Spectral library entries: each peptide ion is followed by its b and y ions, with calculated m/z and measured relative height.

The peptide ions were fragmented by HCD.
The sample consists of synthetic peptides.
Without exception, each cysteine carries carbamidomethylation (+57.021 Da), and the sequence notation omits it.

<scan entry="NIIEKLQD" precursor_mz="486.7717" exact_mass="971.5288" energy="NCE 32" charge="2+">
<mz_array>745.409 632.325 228.134 503.282 262.103 375.187 341.218 858.493 134.045</mz_array>
<intensity_array>999 460 450 330 130 110 100 60 30</intensity_array>
<ann>"y6" "y5" "b2" "y4" "y2" "y3" "b3" "y7" "y1"</ann>
</scan>

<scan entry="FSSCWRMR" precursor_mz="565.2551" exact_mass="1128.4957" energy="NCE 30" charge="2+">
<mz_array>175.119 235.108 491.721 824.351 448.205 306.159 955.391 895.403 324.674 982.435 648.340 808.370</mz_array>
<intensity_array>999 330 320 290 260 210 210 120 100 100 70 70</intensity_array>
<ann>"y1" "b2" "y7++" "b6" "y6++" "y2" "b7" "y6" "y4++" "y7" "y4" "y5"</ann>
</scan>

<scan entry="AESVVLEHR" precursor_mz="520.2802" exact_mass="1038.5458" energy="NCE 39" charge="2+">
<mz_array>653.373 554.305 312.178 839.473 201.087 175.119 288.119 441.220 752.441 327.190 277.656 968.516 387.187</mz_array>
<intensity_array>999 809 729 729 699 440 310 300 270 90 50 50 40</intensity_array>
<ann>"y5" "y4" "y2" "y7" "b2" "y1" "b3" "y3" "y6" "y5++" "y4++" "y8" "b4"</ann>
</scan>

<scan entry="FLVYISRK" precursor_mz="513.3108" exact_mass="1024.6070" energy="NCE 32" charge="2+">
<mz_array>765.462 666.393 261.160 503.330 383.235 390.246 360.228 439.777 878.546 333.700 147.113 523.292</mz_array>
<intensity_array>999 969 709 340 200 140 120 90 80 50 40 10</intensity_array>
<ann>"y6" "y5" "b2" "y4" "y6++" "y3" "b3" "y7++" "y7" "y5++" "y1" "b4"</ann>
</scan>

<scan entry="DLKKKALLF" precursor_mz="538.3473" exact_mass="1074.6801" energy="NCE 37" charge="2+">
<mz_array>166.086 455.808 279.170 399.266 424.292 719.481 797.524 480.834 229.118 684.440 847.576 591.386 485.308 613.403 357.213 910.608 342.724 307.205 296.197 392.254</mz_array>
<intensity_array>999 679 659 460 420 320 300 270 170 170 170 160 110 80 60 60 50 30 20 10</intensity_array>
<ann>"y1" "b8++" "y2" "b7++" "y7++" "y6" "b7" "y8++" "b2" "b6" "y7" "y5" "b4" "b5" "b3" "b8" "b6++" "b5++" "y5++" "y3"</ann>
</scan>

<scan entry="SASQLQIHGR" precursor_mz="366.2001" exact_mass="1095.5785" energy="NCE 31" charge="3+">
<mz_array>482.283 369.199 610.342 723.426 159.076 232.140 175.119 362.217 185.103 469.762 241.645 305.675 426.246 851.485 246.108</mz_array>
<intensity_array>999 949 919 919 559 490 210 200 120 120 70 60 40 30 20</intensity_array>
<ann>"y4" "y3" "y5" "y6" "b2" "y2" "y1" "y6++" "y3++" "y8++" "y4++" "y5++" "y7++" "y7" "b3"</ann>
</scan>

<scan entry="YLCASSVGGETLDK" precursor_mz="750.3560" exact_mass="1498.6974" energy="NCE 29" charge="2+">
<mz_array>992.490 1223.557 719.357 1063.527 905.457 277.155 437.185 818.425 612.282 476.271 262.140 662.336 147.113 375.224 508.222 595.254 605.314 668.824</mz_array>
<intensity_array>999 859 799 679 500 450 390 360 200 170 140 140 110 70 60 40 20 20</intensity_array>
<ann>"y10" "y12" "y7" "y11" "y9" "b2" "b3" "y8" "y12++" "y4" "y2" "y6" "y1" "y3" "b4" "b5" "y5" "y13++"</ann>
</scan>

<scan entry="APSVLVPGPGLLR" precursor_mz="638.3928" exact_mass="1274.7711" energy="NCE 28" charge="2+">
<mz_array>709.436 567.350 808.504 921.588 468.282 355.198 256.129 1107.688 169.097 602.874 612.383 1020.656 555.361</mz_array>
<intensity_array>999 220 190 160 150 70 50 50 30 30 30 20 10</intensity_array>
<ann>"y7" "b6" "y8" "y9" "b5" "b4" "b3" "y11" "b2" "y12++" "y6" "y10" "y5"</ann>
</scan>

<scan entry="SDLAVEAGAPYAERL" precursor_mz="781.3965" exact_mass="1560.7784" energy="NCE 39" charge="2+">
<mz_array>316.150 387.187 1076.537 748.399 876.457 947.495 203.066 288.203 1175.605 819.436 1246.643 488.283 417.246 486.256 651.346</mz_array>
<intensity_array>999 370 340 310 300 300 250 190 150 70 60 50 40 40 20</intensity_array>
<ann>"b3" "b4" "y10" "y6" "y8" "y9" "b2" "y2" "y11" "y7" "y12" "y4" "y3" "b5" "y5"</ann>
</scan>